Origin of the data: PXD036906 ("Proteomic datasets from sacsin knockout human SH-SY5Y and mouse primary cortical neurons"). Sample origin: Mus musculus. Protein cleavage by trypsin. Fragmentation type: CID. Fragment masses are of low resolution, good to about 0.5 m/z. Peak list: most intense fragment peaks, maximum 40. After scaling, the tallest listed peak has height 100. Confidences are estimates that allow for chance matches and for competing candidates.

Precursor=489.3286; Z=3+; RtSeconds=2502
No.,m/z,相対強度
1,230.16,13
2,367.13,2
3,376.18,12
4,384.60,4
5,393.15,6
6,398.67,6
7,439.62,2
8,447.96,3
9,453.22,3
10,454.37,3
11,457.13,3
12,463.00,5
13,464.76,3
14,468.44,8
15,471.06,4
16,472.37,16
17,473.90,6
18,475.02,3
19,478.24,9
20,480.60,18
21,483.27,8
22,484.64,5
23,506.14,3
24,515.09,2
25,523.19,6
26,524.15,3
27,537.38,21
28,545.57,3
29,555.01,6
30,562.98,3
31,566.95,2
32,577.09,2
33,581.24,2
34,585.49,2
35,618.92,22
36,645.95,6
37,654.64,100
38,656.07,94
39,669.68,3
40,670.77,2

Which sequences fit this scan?
[+229.1629]-YLGGIK[+229.1629]K[+229.1629]
Estimated probability: 0.98

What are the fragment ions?
480.60 y5++ | 376.18 y1+ | 478.24 a2+ | 393.15 b1+ | 506.14 b2+

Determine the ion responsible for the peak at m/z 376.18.
The annotation at m/z 376.18 is y1+, which stands for the last residue (K), charge 1+.